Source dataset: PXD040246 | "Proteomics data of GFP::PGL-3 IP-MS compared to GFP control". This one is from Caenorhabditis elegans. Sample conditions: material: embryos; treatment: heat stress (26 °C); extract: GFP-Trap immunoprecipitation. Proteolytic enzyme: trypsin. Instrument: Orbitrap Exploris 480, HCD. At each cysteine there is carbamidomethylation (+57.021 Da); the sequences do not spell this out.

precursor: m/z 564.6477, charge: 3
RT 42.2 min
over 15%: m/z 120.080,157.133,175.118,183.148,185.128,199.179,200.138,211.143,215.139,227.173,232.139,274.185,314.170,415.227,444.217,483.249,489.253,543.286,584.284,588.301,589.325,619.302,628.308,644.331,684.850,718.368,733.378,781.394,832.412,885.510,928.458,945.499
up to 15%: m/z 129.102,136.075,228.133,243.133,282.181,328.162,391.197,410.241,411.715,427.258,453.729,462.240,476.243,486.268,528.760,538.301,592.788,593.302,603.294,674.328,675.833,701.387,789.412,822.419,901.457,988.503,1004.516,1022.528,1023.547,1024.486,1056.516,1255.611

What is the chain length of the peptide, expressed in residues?
Peptide length = 15 residues.

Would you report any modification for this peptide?
Nope.

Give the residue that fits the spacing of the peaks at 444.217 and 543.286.
The two peaks differ by 99.069; this matches valine (V), residue mass 99.068.

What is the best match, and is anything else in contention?
LLPIAQQFHTVPDGR
Estimated probability: 99%
Other contenders: none

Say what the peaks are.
[(120.080, "imm(F)"), (157.133, "int(IA-28)"), (175.118, "y1"), (183.148, "int(LP-28)"), (185.128, "int(IA)"), (199.179, "a2"), (211.143, "int(LP)"), (227.173, "b2"), (232.139, "y2"), (282.181, "int(PIA)"), (328.162, "int(AQQ)"), (391.197, "y7^2"), (410.241, "int(PIAQ)"), (444.217, "y4"), (489.253, "y13^3"), (528.760, "y9^2"), (543.286, "y5"), (592.788, "y10^2"), (619.302, "y11-18^2"), (628.308, "y11^2"), (644.331, "y6"), (684.850, "y12^2"), (733.378, "y13^2"), (781.394, "y7"), (928.458, "y8"), (1056.516, "y9"), (1255.611, "y11")]